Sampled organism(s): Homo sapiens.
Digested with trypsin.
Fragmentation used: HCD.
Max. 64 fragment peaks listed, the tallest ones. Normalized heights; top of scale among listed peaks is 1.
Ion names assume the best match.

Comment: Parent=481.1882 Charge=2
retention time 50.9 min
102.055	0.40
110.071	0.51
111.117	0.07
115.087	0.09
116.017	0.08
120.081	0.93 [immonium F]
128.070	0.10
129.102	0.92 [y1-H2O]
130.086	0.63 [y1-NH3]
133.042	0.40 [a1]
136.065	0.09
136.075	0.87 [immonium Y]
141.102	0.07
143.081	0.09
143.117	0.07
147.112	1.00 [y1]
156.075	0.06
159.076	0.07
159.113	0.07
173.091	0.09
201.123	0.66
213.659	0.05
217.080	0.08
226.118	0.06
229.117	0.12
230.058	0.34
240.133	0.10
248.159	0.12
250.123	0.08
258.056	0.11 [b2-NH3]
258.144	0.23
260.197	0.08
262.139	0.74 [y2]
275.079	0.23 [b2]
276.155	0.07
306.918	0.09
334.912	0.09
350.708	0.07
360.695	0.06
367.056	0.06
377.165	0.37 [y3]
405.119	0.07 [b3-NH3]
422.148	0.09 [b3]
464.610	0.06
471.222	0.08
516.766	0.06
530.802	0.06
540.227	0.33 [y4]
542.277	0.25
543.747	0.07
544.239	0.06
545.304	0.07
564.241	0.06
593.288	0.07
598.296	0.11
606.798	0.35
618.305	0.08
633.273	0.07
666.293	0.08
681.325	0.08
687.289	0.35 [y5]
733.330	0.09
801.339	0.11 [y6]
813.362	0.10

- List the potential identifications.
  {"C(+57.02)NFYDN(+0.98)K": "99%"}

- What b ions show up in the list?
  b2 and b3.